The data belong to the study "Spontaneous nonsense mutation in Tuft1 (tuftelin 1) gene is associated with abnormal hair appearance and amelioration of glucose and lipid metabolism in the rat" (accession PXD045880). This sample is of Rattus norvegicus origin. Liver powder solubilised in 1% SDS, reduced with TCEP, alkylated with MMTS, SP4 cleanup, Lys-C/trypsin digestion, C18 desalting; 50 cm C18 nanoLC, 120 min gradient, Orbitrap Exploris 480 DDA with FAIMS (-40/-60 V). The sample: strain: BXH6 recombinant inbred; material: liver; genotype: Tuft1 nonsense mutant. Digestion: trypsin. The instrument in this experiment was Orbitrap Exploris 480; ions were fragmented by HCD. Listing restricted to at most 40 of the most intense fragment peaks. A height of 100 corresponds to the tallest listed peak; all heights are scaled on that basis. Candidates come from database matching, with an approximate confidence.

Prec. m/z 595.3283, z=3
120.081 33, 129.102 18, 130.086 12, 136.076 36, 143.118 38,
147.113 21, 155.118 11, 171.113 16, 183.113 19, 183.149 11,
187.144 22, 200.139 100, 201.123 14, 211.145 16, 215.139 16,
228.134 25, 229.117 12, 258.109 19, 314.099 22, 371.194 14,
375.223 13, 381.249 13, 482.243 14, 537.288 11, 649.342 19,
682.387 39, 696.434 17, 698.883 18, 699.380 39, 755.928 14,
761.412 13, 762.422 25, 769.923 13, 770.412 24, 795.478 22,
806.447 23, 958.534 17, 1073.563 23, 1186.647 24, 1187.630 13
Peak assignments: [(147.113, "y1"), (375.223, "y3"), (682.387, "y6"), (795.478, "y7"), (958.534, "y8"), (1073.563, "y9"), (537.288, "y9^2"), (1186.647, "y10"), (228.134, "b2"), (129.102, "y1-H2O"), (130.086, "y1-NH3"), (769.923, "y13-H2O^2"), (770.412, "y13-NH3^2"), (200.139, "a2"), (143.118, "int IG-CO"), (171.113, "int IG"), (201.123, "int LD-CO"), (229.117, "int LD"), (258.109, "int QE"), (371.194, "int LQE"), (136.076, "imm(Y)")]
Matches:
1) NLQEILDYIGHIVEK (prob. 99%)
Mods: none
Formula: C81H130N20O25
Precursor error: +6.4 ppm
Intensity explained: 59%
Backbone bonds with an ion: 8 of 14
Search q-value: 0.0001